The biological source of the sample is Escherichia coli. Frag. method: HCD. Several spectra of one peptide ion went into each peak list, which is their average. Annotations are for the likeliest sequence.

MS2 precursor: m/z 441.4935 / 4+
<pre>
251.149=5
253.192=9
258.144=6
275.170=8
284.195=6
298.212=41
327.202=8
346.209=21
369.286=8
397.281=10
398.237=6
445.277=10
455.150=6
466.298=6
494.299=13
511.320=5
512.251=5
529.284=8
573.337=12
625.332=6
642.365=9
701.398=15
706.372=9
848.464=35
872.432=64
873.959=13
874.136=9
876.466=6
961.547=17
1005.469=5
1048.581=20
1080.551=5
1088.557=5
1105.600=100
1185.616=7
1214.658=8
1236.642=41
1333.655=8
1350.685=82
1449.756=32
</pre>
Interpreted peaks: 258.144 y2-NH3, 275.170 y2, 284.195 AIV internal, 298.212 b3, 327.202 IVN internal, 346.209 y3, 369.286 a4, 397.281 b4, 398.237 AIVN internal, 445.277 y4, 494.299 b5-NH3, 511.320 b5, 573.337 y5, 701.398 y6, 848.464 y7, 961.547 y8, 1048.581 y9, 1105.600 y10
Peptide candidates: {"IAIVNM[Oxidation]GSLFQQVAQK": "99%"}
Modified residues: oxidation on M6
Elemental formula: C78H131N21O23S
Cleavages seen: 12 of 15
Residues the ladder does not order: I1-I3, Q15-K16